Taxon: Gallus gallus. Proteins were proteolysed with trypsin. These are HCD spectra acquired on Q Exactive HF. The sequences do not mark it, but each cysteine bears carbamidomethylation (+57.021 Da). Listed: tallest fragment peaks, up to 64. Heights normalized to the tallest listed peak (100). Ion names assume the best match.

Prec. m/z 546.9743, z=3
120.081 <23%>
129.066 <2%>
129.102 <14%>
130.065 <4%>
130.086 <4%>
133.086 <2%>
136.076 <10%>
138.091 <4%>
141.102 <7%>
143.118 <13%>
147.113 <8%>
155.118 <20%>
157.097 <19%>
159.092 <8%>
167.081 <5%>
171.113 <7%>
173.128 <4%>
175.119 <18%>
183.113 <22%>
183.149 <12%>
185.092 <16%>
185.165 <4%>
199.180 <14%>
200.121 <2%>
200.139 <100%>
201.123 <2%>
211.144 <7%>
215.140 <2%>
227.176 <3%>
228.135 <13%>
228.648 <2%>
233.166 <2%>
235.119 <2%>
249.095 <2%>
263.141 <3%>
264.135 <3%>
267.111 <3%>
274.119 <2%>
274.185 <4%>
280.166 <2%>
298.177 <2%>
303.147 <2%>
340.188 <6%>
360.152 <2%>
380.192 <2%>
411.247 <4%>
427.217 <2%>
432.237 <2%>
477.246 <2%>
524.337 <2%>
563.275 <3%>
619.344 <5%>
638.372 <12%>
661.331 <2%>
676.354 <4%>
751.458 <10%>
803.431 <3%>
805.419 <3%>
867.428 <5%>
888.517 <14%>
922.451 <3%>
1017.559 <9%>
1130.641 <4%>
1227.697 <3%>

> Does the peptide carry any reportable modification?
None to report.

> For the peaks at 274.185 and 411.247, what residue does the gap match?
The separation is 137.062, consistent with histidine (H) at residue mass 137.059.

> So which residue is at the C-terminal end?
Arginine (R).

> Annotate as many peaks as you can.
175.119 y1, 200.139 a2, 228.135 b2, 274.185 y2, 280.166 int(LPS-H2O), 298.177 int(LPS), 340.188 int(PLE), 380.192 int(LEH), 411.247 y3, 427.217 int(SPLE), 477.246 int(PLEH), 638.372 y5, 661.331 int(PSPLEH), 751.458 y6, 888.517 y7, 1017.559 y8, 1130.641 y9, 1227.697 y10

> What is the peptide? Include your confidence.
NLPSPLEHINLHVR
Confidence in the match: 0.99

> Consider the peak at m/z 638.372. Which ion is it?
m/z 638.372 corresponds to y5, i.e. the last 5 residues (NLHVR), charge 1+.